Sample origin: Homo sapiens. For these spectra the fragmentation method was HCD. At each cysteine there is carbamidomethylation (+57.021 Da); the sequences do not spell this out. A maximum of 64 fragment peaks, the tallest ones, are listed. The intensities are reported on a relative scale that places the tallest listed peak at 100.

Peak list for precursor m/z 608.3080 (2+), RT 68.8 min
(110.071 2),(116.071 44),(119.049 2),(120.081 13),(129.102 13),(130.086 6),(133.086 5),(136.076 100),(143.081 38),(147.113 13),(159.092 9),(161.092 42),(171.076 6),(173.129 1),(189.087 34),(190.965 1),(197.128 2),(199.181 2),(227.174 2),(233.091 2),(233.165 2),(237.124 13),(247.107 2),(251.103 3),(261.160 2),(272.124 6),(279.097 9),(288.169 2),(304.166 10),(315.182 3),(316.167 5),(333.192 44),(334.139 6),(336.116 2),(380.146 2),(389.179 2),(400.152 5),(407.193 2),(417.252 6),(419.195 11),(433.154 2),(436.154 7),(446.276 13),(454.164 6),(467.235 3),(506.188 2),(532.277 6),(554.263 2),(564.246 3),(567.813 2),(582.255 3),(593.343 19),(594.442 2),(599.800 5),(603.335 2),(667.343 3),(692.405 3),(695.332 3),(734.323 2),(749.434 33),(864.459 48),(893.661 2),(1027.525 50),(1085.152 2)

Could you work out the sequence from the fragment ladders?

Precursor m/z 608.3080 at 2+ works out to 1214.601 Da neutral mass.

Beginning at water plus a proton (19.018), read the y ions from the C-terminus:
y1 147.113: +128.095 = K
y2 333.192: +186.079 = W
y3 446.276: +113.084 = L/I
y4 593.343: +147.067 = F
y? 749.434: +156.091 = possibly R, or G + V (order not shown)
y? 864.459: +115.025 = D
y? 1027.525: +163.066 = Y
From the final y ion to the full peptide (MH+): 188.08 = possibly S + T (order not shown)

These singly charged ions give only part of the sequence: <188.08>YD<156.091>FLWK. Any L could be I.

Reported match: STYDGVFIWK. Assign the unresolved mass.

188.08 = ST (calculated 188.080)
156.091 = GV (calculated 156.090)
The whole peptide comes to 1214.597 Da, against 1214.601 measured.

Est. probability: 99%
Peak identities: Imm-F (120.08), y1-H2O (129.10), y1-NH3 (130.09), Imm-Y (136.08), y1 (147.11), Imm-W (159.09), a2 (161.09), b2-H2O (171.08), b2 (189.09), int. FI-CO (233.17), int. YD-CO (251.10), int. FI (261.16), int. DGV (272.12), int. YD (279.10), int. GVF (304.17), y2-H2O (315.18), y2-NH3 (316.17), y2 (333.19), b3-H2O (334.14), int. YDG (336.12), int. TYD (380.15), int. GVFI (417.25), int. DGVF (419.20), y3 (446.28), b5-H2O (506.19), y4 (593.34), y6 (749.43), y7 (864.46), y8 (1027.53)